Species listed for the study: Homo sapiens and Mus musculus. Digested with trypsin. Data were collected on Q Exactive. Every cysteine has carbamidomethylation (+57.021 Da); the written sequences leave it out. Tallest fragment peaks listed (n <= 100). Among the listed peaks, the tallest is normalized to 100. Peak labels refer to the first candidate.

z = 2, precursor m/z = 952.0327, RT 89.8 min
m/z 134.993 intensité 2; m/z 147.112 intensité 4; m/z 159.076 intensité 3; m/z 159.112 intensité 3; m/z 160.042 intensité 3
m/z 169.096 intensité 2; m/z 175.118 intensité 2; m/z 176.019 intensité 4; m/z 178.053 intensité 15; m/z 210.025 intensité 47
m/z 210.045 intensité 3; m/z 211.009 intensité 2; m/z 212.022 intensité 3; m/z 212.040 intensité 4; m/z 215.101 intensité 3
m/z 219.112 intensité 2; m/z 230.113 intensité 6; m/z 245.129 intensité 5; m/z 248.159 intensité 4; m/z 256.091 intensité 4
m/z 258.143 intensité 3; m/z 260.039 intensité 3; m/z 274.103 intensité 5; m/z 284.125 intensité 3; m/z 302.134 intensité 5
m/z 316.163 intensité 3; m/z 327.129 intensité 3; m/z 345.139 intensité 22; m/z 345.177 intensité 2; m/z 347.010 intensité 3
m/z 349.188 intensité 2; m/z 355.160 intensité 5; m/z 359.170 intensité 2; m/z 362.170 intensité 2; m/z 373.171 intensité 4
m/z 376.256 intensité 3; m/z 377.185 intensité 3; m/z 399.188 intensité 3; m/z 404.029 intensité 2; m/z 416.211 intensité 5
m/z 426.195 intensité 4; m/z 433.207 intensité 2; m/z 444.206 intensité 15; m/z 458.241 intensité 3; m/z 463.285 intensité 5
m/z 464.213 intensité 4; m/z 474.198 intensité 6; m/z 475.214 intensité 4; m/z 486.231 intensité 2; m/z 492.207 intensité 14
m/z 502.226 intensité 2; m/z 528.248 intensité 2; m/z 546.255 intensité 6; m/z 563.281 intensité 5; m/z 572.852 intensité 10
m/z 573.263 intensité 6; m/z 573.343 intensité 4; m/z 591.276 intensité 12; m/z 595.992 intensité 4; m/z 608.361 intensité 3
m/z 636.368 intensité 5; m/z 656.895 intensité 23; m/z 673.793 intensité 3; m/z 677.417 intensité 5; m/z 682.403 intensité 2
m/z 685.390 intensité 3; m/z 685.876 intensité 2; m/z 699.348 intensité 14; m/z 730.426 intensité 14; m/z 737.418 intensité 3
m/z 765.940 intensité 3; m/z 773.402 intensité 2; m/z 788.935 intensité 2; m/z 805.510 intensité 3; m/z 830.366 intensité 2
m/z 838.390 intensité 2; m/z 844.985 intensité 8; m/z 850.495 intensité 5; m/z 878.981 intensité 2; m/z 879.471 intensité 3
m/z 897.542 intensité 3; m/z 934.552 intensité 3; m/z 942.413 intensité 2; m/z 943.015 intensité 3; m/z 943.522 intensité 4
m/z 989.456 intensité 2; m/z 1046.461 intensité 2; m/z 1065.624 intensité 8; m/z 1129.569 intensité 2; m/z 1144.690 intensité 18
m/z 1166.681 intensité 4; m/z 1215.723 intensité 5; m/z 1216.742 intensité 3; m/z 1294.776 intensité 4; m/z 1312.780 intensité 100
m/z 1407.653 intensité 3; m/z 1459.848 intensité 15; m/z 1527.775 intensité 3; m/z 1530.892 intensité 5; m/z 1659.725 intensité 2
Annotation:
y(1) 147.112
y(2) 248.159
y(3) 376.256
y(4) 463.285
y(6) 677.417
y(7) 805.510
y(8) 934.552
y(10) 1144.690
y(10)(2+) 572.852
y(11) 1215.723
y(11)(2+) 608.361
y(12) 1312.780
y(12)(2+) 656.895
y(13) 1459.848
y(13)(2+) 730.426
y(14) 1530.892
y(14)(2+) 765.940
y(16)(2+) 844.985
b(2) 215.101
b(3) 302.134
b(4) 373.171
b(5) 444.206
b(6) 591.276
b(17)(2+) 878.981
y(12)-H2O 1294.776
b(3)-H2O 284.125
b(4)-H2O 355.160
b(5)-H2O 426.195
b(6)-H2O 573.263
a(4) 345.177
a(5) 416.211
a(6) 563.281
precursor-H2O(2+) 943.015
precursor-NH3(2+) 943.522
internal SA 159.076
internal PA 169.096
internal AF 219.112
internal SAA 230.113
internal FP 245.129
internal N(deam)SA-H2O 256.091
internal EK 258.143
internal N(deam)SA 274.103
internal AFP 316.163
internal N(deam)SAA 345.139
internal PAPIEK 636.368
Suggested sequence: VN(deam)SAAFPAPIEKTISKTK - confident
Molecular formula: C86H143N21O27
Share of listed intensity explained: 61%
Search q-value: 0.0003
Residues whose order the peaks leave open: V1-N2, P9-I10, T13-I14